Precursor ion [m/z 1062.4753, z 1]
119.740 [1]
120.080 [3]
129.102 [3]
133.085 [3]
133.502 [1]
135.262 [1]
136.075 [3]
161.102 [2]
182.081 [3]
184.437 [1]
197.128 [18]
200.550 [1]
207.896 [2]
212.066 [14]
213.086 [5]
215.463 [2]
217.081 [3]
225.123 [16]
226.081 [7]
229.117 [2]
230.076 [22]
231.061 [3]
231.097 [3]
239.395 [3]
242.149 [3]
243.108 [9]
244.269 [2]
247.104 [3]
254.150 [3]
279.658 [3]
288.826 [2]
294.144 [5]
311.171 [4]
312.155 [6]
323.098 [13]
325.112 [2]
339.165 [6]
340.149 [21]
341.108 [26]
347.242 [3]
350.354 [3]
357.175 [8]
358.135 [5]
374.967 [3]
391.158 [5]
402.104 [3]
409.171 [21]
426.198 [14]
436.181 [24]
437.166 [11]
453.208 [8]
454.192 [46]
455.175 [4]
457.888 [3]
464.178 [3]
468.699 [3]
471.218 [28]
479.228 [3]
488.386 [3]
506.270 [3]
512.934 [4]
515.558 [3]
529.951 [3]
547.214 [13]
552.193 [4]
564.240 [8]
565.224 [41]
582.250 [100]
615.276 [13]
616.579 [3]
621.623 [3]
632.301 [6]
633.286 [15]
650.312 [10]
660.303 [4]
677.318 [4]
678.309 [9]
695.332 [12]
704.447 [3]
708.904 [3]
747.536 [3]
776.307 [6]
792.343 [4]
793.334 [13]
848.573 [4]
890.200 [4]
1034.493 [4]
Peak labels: 136.075 is imm(Y), 182.081 is y1, 197.128 is a2, 225.123 is b2, 229.117 is internal-LD, 230.076 is internal-DN, 242.149 is internal-QL, 243.108 is internal-NQ, 312.155 is a3, 340.149 is b3, 357.175 is internal-QLD, 358.135 is internal-DNQ, 426.198 is a4, 436.181 is b4-H2O, 437.166 is b4-NH3, 454.192 is b4, 471.218 is internal-LDNQ, 564.240 is b5-H2O, 565.224 is b5-NH3, 582.250 is b5, 677.318 is b6-H2O, 678.309 is b6-NH3, 695.332 is b6, 792.343 is b7-H2O, 793.334 is b7-NH3
Peptide: (-17.03)-QLDNQLDAY
Confidence: 99%
Not ruled out: none
Molecular formula: C46H67N11O18 | Explained intensity: 58% | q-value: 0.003 | Protein: Chromatin target of PRMT1 protein (CHTOP, Q9Y3Y2) | Location: 215-223 | Taxon: Homo sapiens | Neutral mass: 1061.468 Da | Residues the ladder does not order: Q1-L2, D7-A8

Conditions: The biological material was derived from Homo sapiens. Recorded for this sample: strain: C8166; material: T cell line cells; treatment: uninfected; extract: HLA class I-bound peptides (W6/32 immunoprecipitation). The peptides were measured without protease digestion. Instrument = Orbitrap Fusion Lumos.